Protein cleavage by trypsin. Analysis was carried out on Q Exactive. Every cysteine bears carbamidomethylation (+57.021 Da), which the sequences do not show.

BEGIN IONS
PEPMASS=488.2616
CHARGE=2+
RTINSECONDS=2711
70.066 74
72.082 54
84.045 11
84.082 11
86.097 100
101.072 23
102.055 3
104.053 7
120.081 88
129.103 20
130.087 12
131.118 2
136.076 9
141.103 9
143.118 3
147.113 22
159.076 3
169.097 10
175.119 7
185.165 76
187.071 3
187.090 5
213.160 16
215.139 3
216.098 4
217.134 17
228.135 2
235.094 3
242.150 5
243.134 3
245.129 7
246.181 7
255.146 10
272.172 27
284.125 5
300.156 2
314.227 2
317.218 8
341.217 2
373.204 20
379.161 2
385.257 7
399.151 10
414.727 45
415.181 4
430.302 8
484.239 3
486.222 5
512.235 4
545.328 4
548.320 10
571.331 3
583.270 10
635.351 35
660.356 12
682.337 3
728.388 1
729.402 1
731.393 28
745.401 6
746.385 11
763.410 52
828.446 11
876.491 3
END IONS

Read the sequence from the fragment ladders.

For the precursor at m/z 488.2616 in charge state 2+, the neutral mass is 974.509 Da.

y ions: C-terminus first, starting mass water plus a proton (19.018):
y1 147.113: +128.095 = K
y2 246.181: +99.068 = V
y3 317.218: +71.037 = A
y4 430.302: +113.084 = L/I
y5 545.328: +115.026 = D
y6 660.356: +115.028 = D
y7 731.393: +71.037 = A
y8 828.446: +97.053 = P
Taking the last y ion from MH+ leaves 147.07 = F

With a calculated mass of 974.507 Da, FPADDIAVK is the matched peptide. The masses do not tell L from I, so that choice is not read from the ladders.

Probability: 0.99
Peaks accounted for:
y1	147.11
y2	246.18
y3	317.22
y4	430.30
y5	545.33
y6	660.36
y7	731.39
y8	828.45
y8^2	414.73
b2	245.13
y1-H2O	129.10
y1-NH3	130.09
a2	217.13
PA-CO internal	141.10
AD-CO internal	159.08
PA internal	169.10
AD internal	187.07
PAD internal	284.13
DIA internal	300.16
PADD internal	399.15
ADDI internal	415.18
PADDI internal	512.24
PADDIA internal	583.27
imm. P	70.07
imm. V	72.08
imm. K-NH3	84.08
imm. L/I	86.10
imm. F	120.08
Probably co-isolated: VIQSYLPR, charge 2, m/z 488.28; its peaks: y1 175.12, b2 213.16, y2 272.17, b3 341.22, y3 385.26, y4 548.32, y5 635.35, y6 763.41, y7 876.49